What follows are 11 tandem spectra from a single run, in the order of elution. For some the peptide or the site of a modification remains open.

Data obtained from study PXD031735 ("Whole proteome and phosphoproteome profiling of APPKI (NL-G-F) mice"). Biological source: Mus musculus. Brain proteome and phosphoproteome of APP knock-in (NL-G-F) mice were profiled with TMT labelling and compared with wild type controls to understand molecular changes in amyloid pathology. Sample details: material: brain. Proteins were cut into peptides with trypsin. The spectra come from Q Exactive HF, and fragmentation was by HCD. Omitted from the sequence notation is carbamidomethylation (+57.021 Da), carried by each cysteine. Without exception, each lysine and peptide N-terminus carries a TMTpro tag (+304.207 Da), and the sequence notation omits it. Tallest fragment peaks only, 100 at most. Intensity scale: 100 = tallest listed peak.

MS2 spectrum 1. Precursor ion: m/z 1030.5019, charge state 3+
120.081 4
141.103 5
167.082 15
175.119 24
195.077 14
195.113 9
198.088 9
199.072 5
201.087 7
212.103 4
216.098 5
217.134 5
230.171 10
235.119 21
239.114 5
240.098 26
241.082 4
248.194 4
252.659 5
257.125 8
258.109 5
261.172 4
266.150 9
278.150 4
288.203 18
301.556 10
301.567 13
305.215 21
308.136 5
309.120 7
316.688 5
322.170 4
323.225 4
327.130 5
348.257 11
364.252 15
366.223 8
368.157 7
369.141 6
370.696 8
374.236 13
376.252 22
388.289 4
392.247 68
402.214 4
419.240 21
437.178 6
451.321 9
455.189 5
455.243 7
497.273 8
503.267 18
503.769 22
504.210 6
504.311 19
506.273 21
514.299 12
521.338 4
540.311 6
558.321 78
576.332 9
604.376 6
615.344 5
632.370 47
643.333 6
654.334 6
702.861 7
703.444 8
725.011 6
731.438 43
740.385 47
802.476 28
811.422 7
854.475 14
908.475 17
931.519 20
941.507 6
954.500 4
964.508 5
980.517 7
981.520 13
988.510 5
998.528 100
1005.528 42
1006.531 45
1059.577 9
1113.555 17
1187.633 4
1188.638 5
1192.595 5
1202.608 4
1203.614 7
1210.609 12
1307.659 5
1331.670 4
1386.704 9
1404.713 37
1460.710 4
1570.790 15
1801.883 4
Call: AQQVAEQQSQQEQGGT[Phospho]PPAPHSPFR picked at isotope +2 - likely; else AQQVAEQQS[Phospho]QQEQGGTPPAPHSPFR picked at isotope +2 - long shot
Taxon: Mus musculus
Fragment matches under the best match: 632.37 b3, 740.39 y6, 1006.53 y9 M+1, 731.44 b4, 1005.53 y9, 802.48 b5, 175.12 y1, 503.77 y9(2+) M+1, 376.25 b1, 305.22 tag ion, 419.24 y3, 506.27 y4, 931.52 b6, 504.31 b2, 503.27 y9(2+), 908.48 y8, 348.26 a1, 1059.58 b7, 266.15 internal PPA, 703.44 a4, 370.70 y6(2+), 1203.61 y12-H3PO4 M+1, 811.42 y7, 604.38 a3, 643.33 y5, 1188.64 b8 M+1, 988.51 y9-NH3, 615.34 b3-NH3, 1187.63 b8, 1202.61 y12-H3PO4, 322.17 y5(2+), 402.21 y3-NH3, 120.08 imm(F)

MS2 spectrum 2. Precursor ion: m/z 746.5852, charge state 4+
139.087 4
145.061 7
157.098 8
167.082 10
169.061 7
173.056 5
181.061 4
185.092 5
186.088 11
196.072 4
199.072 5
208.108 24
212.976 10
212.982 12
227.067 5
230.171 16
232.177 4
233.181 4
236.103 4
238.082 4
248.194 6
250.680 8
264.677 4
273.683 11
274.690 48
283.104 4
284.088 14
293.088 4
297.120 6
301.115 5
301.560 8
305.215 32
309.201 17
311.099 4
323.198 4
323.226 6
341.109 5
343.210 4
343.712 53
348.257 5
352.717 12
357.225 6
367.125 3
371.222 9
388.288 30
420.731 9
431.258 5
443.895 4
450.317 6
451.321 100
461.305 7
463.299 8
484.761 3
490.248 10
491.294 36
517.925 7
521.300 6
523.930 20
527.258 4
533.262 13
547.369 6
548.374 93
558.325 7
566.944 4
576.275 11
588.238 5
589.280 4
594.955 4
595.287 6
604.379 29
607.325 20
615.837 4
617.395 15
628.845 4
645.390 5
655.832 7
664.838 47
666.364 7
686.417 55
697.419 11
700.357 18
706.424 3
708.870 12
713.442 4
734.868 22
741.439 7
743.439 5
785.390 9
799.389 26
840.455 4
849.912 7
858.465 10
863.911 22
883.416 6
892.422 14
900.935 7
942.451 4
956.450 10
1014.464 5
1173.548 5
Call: WLHSGRGDDAS[Phospho]EEGQNGSS[Phospho]PK picked at isotope +1 - near certain
Modifications: phosphorylation on S11 and phosphorylation on S19; Calculated mass: 2981.3203 Da; Taxon: Mus musculus
Fragment matches: 451.32 y1, 548.37 y2, 274.69 y2(2+), 664.84 b9(2+), 491.29 b1, 305.22 tag ion, 604.38 b2, 799.39 b12-H3PO4(2+), 863.91 b13-H3PO4(2+), 734.87 b11-H3PO4(2+), 607.33 b8(2+), 700.36 b10(2+), 309.20 y3-H3PO4(2+), 617.40 y3-H3PO4, 892.42 b14-H3PO4(2+), 352.72 y4-H3PO4(2+), 186.09 internal GQ, 956.45 y6-NH3, 371.22 b3(2+), 463.30 a1, 741.44 b3, 145.06 internal SG, 655.83 b9-H2O(2+), 521.30 b6(2+), 173.06 internal GD, 713.44 a3

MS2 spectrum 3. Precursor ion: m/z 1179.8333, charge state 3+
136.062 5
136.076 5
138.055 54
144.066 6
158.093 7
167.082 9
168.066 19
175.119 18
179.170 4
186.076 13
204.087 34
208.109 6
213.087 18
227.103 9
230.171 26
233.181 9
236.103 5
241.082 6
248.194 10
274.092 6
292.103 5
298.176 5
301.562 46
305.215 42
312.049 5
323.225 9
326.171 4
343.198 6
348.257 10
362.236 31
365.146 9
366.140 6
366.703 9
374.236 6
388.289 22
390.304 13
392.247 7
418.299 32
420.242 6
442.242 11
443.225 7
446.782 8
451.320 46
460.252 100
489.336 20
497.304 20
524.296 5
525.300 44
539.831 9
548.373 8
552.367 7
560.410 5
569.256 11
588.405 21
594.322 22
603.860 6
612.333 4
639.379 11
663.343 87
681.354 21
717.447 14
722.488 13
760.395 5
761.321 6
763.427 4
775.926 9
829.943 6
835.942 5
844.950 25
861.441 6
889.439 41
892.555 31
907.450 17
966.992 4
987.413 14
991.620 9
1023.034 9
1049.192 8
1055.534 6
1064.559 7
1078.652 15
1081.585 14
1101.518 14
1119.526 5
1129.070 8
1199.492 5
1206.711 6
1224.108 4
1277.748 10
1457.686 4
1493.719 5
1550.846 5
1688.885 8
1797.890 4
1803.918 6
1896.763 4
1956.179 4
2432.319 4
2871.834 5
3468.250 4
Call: no confident match

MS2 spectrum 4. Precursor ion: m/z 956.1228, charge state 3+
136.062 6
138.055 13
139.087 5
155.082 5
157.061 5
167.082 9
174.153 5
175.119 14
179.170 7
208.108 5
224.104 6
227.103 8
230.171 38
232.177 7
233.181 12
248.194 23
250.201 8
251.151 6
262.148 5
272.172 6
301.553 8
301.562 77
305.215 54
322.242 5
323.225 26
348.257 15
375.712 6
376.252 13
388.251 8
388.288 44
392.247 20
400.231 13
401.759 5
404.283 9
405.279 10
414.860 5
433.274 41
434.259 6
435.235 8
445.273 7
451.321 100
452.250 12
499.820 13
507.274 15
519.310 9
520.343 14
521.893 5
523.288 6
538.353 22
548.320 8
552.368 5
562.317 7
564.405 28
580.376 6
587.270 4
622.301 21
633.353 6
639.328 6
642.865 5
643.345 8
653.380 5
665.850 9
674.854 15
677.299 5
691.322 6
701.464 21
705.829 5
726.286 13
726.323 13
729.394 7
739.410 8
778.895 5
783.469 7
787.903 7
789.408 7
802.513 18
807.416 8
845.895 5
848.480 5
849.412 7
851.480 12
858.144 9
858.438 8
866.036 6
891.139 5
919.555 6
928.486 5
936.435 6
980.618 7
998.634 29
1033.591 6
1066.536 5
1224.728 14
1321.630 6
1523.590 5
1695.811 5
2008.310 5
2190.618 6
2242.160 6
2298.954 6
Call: SDDS[Phospho]KSS[Phospho]S[Phospho]PEPVTHLK - toss-up; else SDDS[Phospho]KS[Phospho]SS[Phospho]PEPVTHLK - long shot; else SDDS[Phospho]KS[Phospho]S[Phospho]SPEPVTHLK - long shot
Taxon: Mus musculus
Fragment matches under the best match: 451.32 y1, 305.22 tag ion, 998.63 y6, 564.41 y2, 622.30 b3, 701.46 y3, 392.25 b1, 802.51 y4, 507.27 b2, 1224.73 y8, 499.82 y6(2+), 548.32 internal PVTHL, 435.24 internal PVTH, 980.62 y6-H2O, 562.32 b5-H3PO4(2+), 691.32 b4-H3PO4, 401.76 y4(2+)

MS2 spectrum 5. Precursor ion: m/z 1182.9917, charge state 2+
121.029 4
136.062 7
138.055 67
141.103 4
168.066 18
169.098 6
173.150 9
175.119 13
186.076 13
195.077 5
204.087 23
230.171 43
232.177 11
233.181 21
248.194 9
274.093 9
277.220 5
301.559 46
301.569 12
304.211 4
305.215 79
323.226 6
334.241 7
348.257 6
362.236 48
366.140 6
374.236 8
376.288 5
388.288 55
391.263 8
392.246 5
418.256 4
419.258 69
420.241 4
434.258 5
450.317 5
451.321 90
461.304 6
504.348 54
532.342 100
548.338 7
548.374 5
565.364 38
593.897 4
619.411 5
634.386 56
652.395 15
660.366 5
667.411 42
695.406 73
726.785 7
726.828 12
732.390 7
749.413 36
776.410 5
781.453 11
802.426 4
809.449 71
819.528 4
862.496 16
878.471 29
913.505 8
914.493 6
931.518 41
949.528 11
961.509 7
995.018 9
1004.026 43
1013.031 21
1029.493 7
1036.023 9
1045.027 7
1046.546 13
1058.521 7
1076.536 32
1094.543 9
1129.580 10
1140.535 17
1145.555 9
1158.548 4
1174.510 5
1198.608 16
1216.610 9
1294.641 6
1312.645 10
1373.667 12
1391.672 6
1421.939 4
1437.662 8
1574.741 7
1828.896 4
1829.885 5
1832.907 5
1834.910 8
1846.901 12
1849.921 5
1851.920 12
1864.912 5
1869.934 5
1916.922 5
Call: GGLYNS[Phospho]M[Oxidation]DS[Phospho]LDS[Phospho]NK - near certain
Modifications: phosphorylation on S6, oxidation on M7, phosphorylation on S9 and phosphorylation on S12; Calculated mass: 2363.9644 Da; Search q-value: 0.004; Taxon: Mus musculus
Fragment matches: 532.34 b3, 451.32 y1, 305.22 tag ion, 695.41 b4, 809.45 b5, 419.26 b2, 634.39 y3-H3PO4, 504.35 a3, 362.24 b1, 667.41 a4, 565.36 y2, 749.41 y4-H3PO4, 878.47 b6-H3PO4, 1140.54 b8-H3PO4, 862.50 y5-H3PO4, 781.45 a5, 391.26 a2, 548.34 y2-NH3, 1029.49 y6-H3PO4, 334.24 a1, 1174.51 b8-CH4SO

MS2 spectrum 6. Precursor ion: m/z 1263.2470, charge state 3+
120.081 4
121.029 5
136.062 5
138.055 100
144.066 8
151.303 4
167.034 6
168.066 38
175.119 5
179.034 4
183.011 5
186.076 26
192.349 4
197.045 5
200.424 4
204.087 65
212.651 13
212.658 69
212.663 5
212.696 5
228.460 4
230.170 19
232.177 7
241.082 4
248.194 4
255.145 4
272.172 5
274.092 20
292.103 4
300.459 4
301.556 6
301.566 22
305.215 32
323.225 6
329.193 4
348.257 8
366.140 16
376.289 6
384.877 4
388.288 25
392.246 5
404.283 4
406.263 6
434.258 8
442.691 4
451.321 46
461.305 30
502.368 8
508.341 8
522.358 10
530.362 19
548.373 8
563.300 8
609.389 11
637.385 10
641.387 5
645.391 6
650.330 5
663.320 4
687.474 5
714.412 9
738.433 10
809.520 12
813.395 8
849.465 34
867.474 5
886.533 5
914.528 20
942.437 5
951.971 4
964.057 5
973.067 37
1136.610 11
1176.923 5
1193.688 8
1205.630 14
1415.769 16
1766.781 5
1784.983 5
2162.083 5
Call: EESYES[Phospho]S[Phospho]GEHESLTM[Oxidation]ESLKPDEGK picked at isotope +1 - long shot; else EESYES[Phospho]SGEHES[Phospho]LTM[Oxidation]ESLKPDEGK picked at isotope +1 - long shot; else EESYES[Phospho]SGEHESLTM[Oxidation]ES[Phospho]LKPDEGK picked at isotope +1 - long shot; else EESYES[Phospho]SGEHESLT[Phospho]M[Oxidation]ESLKPDEGK picked at isotope +1 - long shot
Fragment matches under the best match: 451.32 y1, 849.47 y5, 305.22 tag ion, 637.39 y3, 813.40 b4, 508.34 y2, 563.30 b2, 434.26 b1, 406.26 a1, 942.44 b5, 650.33 b3, 641.39 y6(2+)

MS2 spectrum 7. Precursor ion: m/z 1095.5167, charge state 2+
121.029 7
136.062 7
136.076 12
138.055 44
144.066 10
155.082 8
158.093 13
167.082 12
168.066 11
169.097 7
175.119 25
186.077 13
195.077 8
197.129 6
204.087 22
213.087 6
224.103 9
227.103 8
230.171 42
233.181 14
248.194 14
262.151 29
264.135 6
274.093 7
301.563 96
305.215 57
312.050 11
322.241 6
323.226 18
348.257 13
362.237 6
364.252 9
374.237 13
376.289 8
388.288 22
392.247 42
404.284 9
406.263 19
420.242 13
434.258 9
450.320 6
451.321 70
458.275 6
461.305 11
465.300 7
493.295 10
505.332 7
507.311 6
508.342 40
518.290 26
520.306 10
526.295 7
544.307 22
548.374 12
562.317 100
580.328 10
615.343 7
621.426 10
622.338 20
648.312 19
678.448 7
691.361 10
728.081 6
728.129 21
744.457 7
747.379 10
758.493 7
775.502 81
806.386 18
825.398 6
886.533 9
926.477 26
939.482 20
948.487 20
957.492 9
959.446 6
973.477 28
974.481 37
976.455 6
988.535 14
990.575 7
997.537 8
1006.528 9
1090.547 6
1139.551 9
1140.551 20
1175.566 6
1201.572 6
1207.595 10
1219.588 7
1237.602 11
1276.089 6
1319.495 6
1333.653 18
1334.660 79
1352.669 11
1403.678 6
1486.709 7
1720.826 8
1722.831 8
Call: TTDS[Phospho]DT[Phospho]SIEPGLGK picked at isotope +1 - toss-up; else TTDS[Phospho]DTS[Phospho]IEPGLGK picked at isotope +1 - long shot; else TTDSDT[Phospho]S[Phospho]IEPGLGK picked at isotope +1 - long shot
Taxon: Mus musculus
Fragment matches under the best match: 775.50 y5, 451.32 y1, 305.22 tag ion, 508.34 y2, 622.34 b3, 406.26 b1, 806.39 b5-H3PO4, 621.43 y3, 691.36 b4-H3PO4, 886.53 y6-H2O, 678.45 y4, 507.31 b2

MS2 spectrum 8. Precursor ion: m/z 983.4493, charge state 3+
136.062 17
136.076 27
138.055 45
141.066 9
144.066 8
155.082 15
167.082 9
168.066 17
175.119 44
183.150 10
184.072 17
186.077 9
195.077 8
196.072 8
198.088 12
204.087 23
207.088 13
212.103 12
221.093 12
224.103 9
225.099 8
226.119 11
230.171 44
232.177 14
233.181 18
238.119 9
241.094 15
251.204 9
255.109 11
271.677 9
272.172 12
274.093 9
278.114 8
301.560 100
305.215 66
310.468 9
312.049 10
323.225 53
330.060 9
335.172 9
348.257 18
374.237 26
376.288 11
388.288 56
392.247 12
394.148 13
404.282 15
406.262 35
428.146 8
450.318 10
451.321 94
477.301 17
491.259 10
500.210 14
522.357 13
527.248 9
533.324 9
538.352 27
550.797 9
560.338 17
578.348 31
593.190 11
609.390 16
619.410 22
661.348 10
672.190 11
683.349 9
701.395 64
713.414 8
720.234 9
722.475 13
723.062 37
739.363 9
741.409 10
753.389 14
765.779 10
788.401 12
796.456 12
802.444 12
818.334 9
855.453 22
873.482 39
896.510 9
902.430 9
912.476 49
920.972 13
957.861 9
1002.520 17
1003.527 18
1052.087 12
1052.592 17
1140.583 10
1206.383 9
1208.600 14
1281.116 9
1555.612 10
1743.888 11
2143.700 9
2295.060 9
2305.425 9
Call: TATYNGPPAS[Phospho]PSLS[Phospho]HEATPLSQTR picked at isotope +1 - very likely
Modifications: phosphorylation on S10 and phosphorylation on S14; Calculated mass: 2946.3486 Da; Taxon: Mus musculus
Fragment matches: 305.22 tag ion, 701.40 y6, 912.48 b6, 175.12 y1, 873.48 y8, 406.26 b1, 578.35 b3, 136.08 imm(Y), 855.45 b5, 1003.53 y9 M+1, 477.30 b2, 1002.52 y9, 560.34 b3-H2O, 1208.60 y11-H3PO4, 753.39 y14-H3PO4(2+), 802.44 y7, 661.35 y12-H3PO4(2+), 491.26 y4, 741.41 b4, 713.41 a4

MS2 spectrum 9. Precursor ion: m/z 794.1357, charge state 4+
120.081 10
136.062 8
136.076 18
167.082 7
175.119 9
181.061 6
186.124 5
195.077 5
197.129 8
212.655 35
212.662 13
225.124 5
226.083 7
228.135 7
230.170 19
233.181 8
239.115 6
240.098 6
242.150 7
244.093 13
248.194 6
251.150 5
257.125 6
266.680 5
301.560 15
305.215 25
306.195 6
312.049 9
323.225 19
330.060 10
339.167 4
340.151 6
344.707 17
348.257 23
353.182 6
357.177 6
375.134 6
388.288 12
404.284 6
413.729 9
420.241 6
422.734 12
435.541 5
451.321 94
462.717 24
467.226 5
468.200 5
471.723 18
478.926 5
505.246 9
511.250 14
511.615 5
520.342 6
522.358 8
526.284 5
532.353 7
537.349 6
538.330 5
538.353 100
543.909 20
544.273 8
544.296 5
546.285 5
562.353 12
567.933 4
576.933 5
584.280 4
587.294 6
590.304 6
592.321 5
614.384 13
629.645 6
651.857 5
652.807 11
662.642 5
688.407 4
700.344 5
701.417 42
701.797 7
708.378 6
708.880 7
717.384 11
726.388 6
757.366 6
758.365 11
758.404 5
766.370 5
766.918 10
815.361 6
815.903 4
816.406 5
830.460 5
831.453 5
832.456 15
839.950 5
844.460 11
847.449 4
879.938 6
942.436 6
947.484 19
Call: ARSS[Phospho]SS[Phospho]PQHLNVQQLQDMYSK picked at isotope +1 - toss-up; else ARS[Phospho]SSS[Phospho]PQHLNVQQLQDMYSK picked at isotope +1 - long shot; else ARSS[Phospho]S[Phospho]SPQHLNVQQLQDMYSK picked at isotope +1 - long shot
Taxon: Mus musculus
Fragment matches under the best match: 538.35 y2, 451.32 y1, 701.42 y3, 305.22 tag ion, 348.26 a1, 543.91 b11(3+), 947.48 y5, 471.72 b6-H3PO4(2+), 136.08 imm(Y), 344.71 b4-H3PO4(2+), 832.46 y4, 244.09 internal QD, 652.81 b9-H3PO4(2+), 701.80 b9(2+), 242.15 internal QL, 532.35 b2, 228.14 internal LN, 590.30 internal PQHLN, 375.13 internal QDM, 879.94 b13-H3PO4(2+), 357.18 internal LQD, 257.13 internal QQ, 520.34 y2-H2O, 815.36 b11(2+), 942.44 b6-H3PO4, 468.20 b9(3+), 266.68 b2(2+), 251.15 internal HL, 576.93 b12(3+), 816.41 b12-H3PO4(2+) M+1, 766.37 b11-H3PO4(2+), 815.90 b12-H3PO4(2+), 584.28 b8-H3PO4(2+), 688.41 b4-H3PO4

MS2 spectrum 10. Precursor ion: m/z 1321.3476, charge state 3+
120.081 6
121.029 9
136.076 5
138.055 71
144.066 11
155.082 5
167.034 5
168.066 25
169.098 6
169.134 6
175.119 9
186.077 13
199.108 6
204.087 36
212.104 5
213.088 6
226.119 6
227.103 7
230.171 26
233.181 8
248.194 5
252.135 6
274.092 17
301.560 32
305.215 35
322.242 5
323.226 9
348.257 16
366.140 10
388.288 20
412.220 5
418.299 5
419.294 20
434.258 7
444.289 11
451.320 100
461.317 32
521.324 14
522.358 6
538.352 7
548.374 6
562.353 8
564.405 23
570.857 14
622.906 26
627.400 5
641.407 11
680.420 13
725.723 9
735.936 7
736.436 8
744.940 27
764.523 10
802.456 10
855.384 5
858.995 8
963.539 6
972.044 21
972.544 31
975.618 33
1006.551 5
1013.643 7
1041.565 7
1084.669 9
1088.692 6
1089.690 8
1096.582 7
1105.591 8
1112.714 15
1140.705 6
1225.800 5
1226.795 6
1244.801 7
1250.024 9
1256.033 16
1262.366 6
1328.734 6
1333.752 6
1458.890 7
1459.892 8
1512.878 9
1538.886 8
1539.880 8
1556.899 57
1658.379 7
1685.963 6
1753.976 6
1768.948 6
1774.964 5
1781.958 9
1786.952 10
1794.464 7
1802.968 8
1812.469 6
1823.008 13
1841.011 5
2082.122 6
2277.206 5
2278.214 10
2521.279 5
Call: RPTPATLVLTSDQS[Phospho]S[Phospho]PEIDEDRIPNSLLK picked at isotope +1 - near certain
Modifications: phosphorylation on S14 and phosphorylation on S15; Calculated mass: 3960.0143 Da; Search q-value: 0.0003; Taxon: Mus musculus
Fragment matches: 451.32 y1, 1556.90 b12, 305.22 tag ion, 975.62 y6, 461.32 b1, 972.54 y14(2+) M+1, 744.94 y10(2+), 622.91 y8(2+), 564.41 y2, 972.04 y14(2+), 1112.71 a8, 570.86 b8(2+), 521.32 b7(2+), 680.42 y9(2+), 641.41 b3-H2O, 802.46 y11(2+), 764.52 y4, 1089.69 y7 M+1, 1539.88 b12-NH3, 859.00 y12(2+), 736.44 y10-H2O(2+) M+1, 1538.89 b12-H2O, 1244.80 y8, 735.94 y10-H2O(2+), 1140.71 b8, 1088.69 y7, 1753.98 b14-H3PO4, 1226.80 y8-H2O, 963.54 y14-NH3(2+), 627.40 b9(2+), 1006.55 y15-H3PO4(2+), 412.22 internal IPNS

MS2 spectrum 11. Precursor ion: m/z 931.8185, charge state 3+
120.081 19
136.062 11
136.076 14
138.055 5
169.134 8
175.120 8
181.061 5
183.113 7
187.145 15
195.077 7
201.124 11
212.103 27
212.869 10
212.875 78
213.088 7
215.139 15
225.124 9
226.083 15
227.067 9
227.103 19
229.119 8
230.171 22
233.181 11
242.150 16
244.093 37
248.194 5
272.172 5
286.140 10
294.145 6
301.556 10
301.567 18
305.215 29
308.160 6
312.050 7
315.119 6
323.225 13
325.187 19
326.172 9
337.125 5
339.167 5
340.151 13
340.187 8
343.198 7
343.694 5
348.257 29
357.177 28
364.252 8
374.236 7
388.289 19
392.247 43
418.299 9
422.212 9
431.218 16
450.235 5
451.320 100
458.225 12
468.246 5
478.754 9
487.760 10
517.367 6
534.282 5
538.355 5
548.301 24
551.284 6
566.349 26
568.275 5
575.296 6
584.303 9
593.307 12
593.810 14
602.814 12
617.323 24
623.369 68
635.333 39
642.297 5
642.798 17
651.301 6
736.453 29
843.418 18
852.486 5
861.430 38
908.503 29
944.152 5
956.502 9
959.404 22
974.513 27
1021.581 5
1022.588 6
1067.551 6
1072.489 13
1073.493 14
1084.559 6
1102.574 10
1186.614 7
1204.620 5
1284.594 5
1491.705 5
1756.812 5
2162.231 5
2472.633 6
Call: SSSS[Phospho]PELQTLQDILGDLGDK picked at isotope +2 - toss-up; else SSS[Phospho]SPELQTLQDILGDLGDK picked at isotope +2 - long shot; else SS[Phospho]SSPELQTLQDILGDLGDK picked at isotope +2 - long shot
Taxon: Mus musculus
Fragment matches under the best match: 451.32 y1, 623.37 y3, 392.25 b1, 635.33 b4-H3PO4, 861.43 b6-H3PO4, 305.22 tag ion, 908.50 y6, 736.45 y4, 357.18 internal LQD, 974.51 b7-H3PO4, 566.35 y2, 548.30 b3-H2O, 959.40 b6, 325.19 internal LQT-H2O, 1073.49 b7 M+1, 1072.49 b7, 458.23 internal TLQD, 286.14 internal LGD, 1102.57 b8-H3PO4, 340.19 internal PEL, 364.25 a1, 343.20 internal LQT, 1022.59 y7 M+1, 1021.58 y7, 468.25 internal PELQ